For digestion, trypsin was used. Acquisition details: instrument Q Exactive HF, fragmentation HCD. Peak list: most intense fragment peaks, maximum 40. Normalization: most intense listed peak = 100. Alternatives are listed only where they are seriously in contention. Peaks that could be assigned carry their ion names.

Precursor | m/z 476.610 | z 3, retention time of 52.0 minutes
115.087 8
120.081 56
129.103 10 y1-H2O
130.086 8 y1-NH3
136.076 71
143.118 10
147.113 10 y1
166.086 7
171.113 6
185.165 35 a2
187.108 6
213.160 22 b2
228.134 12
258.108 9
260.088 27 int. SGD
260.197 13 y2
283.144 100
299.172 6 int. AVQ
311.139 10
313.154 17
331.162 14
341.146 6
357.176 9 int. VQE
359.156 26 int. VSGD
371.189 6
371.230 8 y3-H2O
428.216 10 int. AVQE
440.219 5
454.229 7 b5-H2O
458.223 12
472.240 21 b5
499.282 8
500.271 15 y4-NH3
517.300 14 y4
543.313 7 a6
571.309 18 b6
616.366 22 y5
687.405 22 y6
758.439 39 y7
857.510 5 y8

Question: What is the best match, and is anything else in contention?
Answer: IVSGDVVAAVQELK (prob. 0.99)

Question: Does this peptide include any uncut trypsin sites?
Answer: None.